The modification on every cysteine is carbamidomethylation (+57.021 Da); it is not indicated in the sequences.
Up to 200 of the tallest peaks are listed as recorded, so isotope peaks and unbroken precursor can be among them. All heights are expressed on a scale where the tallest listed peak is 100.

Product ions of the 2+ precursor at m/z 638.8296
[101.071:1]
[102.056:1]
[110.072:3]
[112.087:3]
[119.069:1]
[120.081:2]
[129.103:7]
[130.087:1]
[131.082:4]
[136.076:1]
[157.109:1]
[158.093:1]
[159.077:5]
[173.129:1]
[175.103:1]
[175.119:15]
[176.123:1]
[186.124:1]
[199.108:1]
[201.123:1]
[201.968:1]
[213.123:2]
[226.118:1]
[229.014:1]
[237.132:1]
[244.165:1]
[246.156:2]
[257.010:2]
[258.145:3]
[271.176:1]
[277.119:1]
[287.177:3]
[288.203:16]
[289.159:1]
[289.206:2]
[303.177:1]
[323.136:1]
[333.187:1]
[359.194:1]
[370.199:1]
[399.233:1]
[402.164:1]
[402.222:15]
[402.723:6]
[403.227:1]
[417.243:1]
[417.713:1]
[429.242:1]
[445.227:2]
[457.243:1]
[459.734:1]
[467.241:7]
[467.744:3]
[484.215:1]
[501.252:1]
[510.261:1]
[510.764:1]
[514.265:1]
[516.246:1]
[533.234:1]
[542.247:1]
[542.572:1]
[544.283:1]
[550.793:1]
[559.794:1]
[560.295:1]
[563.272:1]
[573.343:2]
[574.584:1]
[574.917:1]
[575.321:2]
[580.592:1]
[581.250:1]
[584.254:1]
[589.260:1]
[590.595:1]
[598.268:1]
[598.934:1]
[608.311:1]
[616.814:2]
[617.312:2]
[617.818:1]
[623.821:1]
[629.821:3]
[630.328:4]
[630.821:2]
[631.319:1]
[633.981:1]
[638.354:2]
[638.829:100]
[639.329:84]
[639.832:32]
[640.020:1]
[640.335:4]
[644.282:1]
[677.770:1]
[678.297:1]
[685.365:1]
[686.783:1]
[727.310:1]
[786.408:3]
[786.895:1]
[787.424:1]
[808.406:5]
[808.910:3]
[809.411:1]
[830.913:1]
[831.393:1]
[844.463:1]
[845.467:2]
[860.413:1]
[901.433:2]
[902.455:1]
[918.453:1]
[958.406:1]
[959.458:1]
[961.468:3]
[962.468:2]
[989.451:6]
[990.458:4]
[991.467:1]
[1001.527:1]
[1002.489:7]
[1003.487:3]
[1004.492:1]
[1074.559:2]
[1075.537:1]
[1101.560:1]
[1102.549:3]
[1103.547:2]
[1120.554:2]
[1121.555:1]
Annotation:
y1 +R 175.119
y2 +L 288.203
y3 +E 417.243
y4 +R 573.343
y6^2+ +TE 402.222
y7 +D 918.453
y7^2+ 459.734
y8^2+ +T 510.261
y9^2+ +V 559.794
b2 +SA 159.077
b3 +V 258.145
b4 +T 359.194
b8 860.413
b9 +E 989.451
b10 +L 1102.549
y1-18 157.109
y1-17 158.093
y2-17 271.176
y3-18 399.233
y5-17 685.365
y6-17 786.408
y7-17 901.433
y8-17 1002.489
y8-18^2+ 501.252
y9-17 1101.560
y9-18^2+ 550.793
a2 131.082
prec-18^2+ 629.821
prec^2+ 638.829
VT-28 internal 173.129
VT internal 201.123
immonium E 102.056
immonium R-17 112.087
y1 isotope 176.123
y2 isotope 289.206
y6^2+ isotope 402.723
y6^2+ 2nd isotope 403.227
y8^2+ isotope 510.764
y9^2+ isotope 560.295
prec-18^2+ isotope 630.328
prec^2+ isotope 639.329
prec^2+ 2nd isotope 639.832
prec^2+ 3rd isotope 640.335
b9 isotope 990.458
b9 2nd isotope 991.467
y8-17 isotope 1003.487
y8-17 2nd isotope 1004.492
b10 isotope 1103.547
Interpretation: SAVTDTERELR
Match confidence: high, 99%
Modified residues: none; Molecular formula: C51H89N17O21; Theoretical neutral mass: 1275.6419 Da; Intensity explained: 78%; Bonds covered: 8 of 10; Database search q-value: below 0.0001; Species: Frankia alni

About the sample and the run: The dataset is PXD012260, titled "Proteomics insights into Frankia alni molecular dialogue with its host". Source species: Frankia alni ACN14a. Sample details: strain: ACN14a. Digestion protease: trypsin. The mass spectrometer was Q Exactive.